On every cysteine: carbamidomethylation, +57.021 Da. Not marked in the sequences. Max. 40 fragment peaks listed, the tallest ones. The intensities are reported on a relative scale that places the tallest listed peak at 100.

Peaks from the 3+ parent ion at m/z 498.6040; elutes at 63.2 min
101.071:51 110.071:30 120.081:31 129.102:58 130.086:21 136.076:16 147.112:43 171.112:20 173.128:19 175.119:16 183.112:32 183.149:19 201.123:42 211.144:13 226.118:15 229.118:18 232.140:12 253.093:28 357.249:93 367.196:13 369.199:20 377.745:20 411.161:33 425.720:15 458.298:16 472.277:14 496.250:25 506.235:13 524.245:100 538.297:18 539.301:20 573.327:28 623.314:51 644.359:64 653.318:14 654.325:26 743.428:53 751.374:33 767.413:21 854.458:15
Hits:
  DHTGIVQVATDPIK [0.99]
Precursor mass error: +1.1 ppm
Explained intensity: 69%
Bond coverage: 10 of 13
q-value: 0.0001
Protein's organism: Marchantia polymorpha
Order taken from the database: D1-H2, T3-G4, P12-I13
Peak labels:
147.11  y1
357.25  y3
472.28  y4
573.33  y5
644.36  y6
743.43  y7
253.09  b2
411.16  b4
524.25  b5
623.31  b6
751.37  b7
425.72  b8^2
129.10  y1-H2O
130.09  y1-NH3
854.46  y8-NH3
506.24  b5-H2O
496.25  a5
171.11  internal GI
183.15  internal PI-CO
211.14  internal PI
101.07  immonium Q
110.07  immonium H

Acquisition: The sample was obtained from Marchantia polymorpha. The sample: run type: fraction series; material: thallus with rhizoids; pooled conditions: Tak-1, Tak-2, Mpfer-1, Mpmri-1; extract: strong cation exchange fractionation; fraction: SCX fraction 7. Proteins were subjected to digestion with trypsin. Setup: Q Exactive Plus, HCD.